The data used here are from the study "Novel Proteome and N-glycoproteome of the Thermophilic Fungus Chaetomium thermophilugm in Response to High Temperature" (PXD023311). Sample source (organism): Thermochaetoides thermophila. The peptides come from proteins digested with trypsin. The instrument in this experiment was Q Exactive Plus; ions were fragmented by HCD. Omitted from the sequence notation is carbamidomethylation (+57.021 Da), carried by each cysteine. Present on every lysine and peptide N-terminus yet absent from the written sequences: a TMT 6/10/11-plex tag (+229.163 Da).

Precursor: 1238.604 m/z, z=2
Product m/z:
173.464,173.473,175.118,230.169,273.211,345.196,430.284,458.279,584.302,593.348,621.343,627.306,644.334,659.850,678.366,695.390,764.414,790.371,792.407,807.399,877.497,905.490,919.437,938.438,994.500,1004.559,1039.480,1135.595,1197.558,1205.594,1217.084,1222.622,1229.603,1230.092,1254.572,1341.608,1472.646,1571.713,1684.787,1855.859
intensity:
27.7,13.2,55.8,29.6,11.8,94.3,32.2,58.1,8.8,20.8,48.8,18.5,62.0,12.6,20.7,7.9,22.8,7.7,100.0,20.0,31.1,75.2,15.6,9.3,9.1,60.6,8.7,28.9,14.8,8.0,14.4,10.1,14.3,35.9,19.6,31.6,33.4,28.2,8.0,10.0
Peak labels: y1 = 175.118; y6 = 644.334; y7 = 807.399; y8 = 938.438; y9 = 1039.480; y11 = 1197.558; y12 = 1254.572; y13 = 1341.608; y14 = 1472.646; y15 = 1571.713; y16 = 1684.787; y18 = 1855.859; b1 = 345.196; b2 = 458.279; b3 = 621.343; b4 = 678.366; b5 = 792.407; b6 = 905.490; b7 = 1004.559; b8 = 1135.595; b9 = 1222.622; y6-NH3 = 627.306; y7-NH3 = 790.371; y18-H2O^2 = 919.437; b9-NH3 = 1205.594; a2 = 430.284; a3 = 593.348; a5 = 764.414; a6 = 877.497; precursor-H2O^2 = 1229.603; precursor-NH3^2 = 1230.092; cleaved tag = 230.169
Proposed peptides:
#1 DLYGNIVMSGGTTMYPGLSDR, confident
Modified residues: only the fixed ones; Chemical formula: C104[13C]4H171N26[15N]O35S2; Calculated monoisotopic mass: 2475.1977 Da; Share of listed intensity explained: 91%; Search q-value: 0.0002; From protein: Actin (CTHT_0062070, G0SE15); Position in protein: 292-312; Protein's organism: Chaetomium thermophilum; Observed mass: 2475.193 Da